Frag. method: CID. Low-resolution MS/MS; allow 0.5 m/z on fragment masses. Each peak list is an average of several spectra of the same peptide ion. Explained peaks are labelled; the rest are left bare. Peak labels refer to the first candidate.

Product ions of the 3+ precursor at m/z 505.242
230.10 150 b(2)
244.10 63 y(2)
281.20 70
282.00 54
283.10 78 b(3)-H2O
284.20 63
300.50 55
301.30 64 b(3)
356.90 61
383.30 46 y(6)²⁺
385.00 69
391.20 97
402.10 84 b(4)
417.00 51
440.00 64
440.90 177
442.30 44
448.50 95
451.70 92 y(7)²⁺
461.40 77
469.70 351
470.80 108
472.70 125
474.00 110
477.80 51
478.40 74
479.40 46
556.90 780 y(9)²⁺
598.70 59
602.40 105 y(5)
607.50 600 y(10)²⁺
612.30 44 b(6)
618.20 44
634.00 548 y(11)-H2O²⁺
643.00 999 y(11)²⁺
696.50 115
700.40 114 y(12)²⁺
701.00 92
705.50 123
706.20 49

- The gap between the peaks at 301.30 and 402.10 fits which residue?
  A gap of 100.80 fits threonine (T), residue mass 101.05.

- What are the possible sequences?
  NDATPIHYPC[Carbamidomethyl]TPK, very strong, 99%

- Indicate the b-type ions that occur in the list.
  b2, b3, b4 and b6.

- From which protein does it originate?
  C-1-tetrahydrofolate synthase, mitochondrial (ade9, O43007), residues 168 to 180.

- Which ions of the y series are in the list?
  y2, y5, y6, y7, y9, y10, y11 and y12.